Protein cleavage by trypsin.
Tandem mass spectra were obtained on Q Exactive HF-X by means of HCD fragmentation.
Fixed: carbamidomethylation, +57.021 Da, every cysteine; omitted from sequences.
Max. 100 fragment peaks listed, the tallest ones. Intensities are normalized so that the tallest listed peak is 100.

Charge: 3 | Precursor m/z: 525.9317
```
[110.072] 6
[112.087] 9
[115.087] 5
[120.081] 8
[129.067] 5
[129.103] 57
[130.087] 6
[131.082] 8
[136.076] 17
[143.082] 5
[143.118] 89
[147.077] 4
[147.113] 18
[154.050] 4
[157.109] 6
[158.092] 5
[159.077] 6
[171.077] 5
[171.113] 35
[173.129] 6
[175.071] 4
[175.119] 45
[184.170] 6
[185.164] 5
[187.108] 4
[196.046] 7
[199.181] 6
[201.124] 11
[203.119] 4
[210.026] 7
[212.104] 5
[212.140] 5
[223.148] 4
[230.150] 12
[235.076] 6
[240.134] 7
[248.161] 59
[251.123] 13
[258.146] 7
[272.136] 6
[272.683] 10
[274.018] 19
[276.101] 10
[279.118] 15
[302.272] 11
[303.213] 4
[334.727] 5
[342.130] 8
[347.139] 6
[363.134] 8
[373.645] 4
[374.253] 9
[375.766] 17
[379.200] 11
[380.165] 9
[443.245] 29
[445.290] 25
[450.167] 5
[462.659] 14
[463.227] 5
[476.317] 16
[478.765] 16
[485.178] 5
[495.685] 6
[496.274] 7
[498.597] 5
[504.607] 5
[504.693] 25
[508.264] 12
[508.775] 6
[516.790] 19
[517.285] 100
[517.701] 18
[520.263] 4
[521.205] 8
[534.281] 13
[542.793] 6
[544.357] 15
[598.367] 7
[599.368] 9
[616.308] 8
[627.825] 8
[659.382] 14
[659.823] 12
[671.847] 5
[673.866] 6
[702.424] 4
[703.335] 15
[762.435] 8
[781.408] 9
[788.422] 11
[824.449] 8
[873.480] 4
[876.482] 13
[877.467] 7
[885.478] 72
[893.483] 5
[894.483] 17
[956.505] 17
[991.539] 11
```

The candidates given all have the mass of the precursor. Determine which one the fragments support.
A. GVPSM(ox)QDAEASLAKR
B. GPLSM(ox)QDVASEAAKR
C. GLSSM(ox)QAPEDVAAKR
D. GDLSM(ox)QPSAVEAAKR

C, GLSSM(ox)QAPEDVAAKR.

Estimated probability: 0.99
Fragment matches:
175.119: y1
303.213: y2
374.253: y3
445.290: y4
223.148: y4^2
544.357: y5
272.683: y5^2
659.382: y6
788.422: y7
885.478: y8
443.245: y8^2
956.505: y9
478.765: y9^2
542.793: y10^2
616.308: y11^2
659.823: y12^2
703.335: y13^2
171.113: b2
258.146: b3
157.109: y1-H2O
158.092: y1-NH3
534.281: y10-NH3^2
627.825: y12-CH4SO^2
240.134: b3-H2O
143.118: a2
230.150: a3
520.263: parent-NH3^3
342.130: PED internal
347.139: M(ox)QA internal
363.134: SM(ox)Q internal
450.167: SSM(ox)Q internal
112.087: immonium R-NH3